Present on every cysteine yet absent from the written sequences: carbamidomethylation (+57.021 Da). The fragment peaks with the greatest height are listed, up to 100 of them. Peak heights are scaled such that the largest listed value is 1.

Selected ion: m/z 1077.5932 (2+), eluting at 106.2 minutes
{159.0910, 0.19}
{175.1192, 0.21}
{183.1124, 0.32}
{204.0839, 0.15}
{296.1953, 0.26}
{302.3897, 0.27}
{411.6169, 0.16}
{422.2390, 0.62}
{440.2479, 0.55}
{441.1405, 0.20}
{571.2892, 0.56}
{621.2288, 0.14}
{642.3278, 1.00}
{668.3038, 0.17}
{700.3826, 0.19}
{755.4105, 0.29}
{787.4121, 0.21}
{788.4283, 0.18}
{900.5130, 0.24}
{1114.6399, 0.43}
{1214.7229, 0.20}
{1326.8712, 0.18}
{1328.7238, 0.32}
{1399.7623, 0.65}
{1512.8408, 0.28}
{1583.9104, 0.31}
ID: (+26.02)-VGLSGMAIADVTLLSGFHALR (fairly confident)
Theoretical neutral mass: 2153.1667 Da | Explained intensity: 78% | Backbone bonds with an ion: 12 of 20 | Neutral mass: 2153.172 Da | Order taken from the database: V1-G2, S4-G5, D10-V11, T12-L13, G16-L20
Annotated peaks:
175.1192	y(1)
183.1124	b(2)
296.1953	b(3)
422.2390	b(5)-H2O
440.2479	b(5)
571.2892	b(6)
642.3278	b(7)
700.3826	y(6)
755.4105	b(8)
787.4121	y(7)
900.5130	y(8)
1114.6399	y(10)
1328.7238	y(12)
1399.7623	y(13)
1512.8408	y(14)
1583.9104	y(15)

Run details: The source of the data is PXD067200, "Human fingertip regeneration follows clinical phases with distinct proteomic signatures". Source organism: Homo sapiens. Sample details: material: wound fluid; clinical group: fingertip amputation wound; treatment: silicone finger cap. The digesting enzyme was trypsin. Instrument used: Q Exactive HF.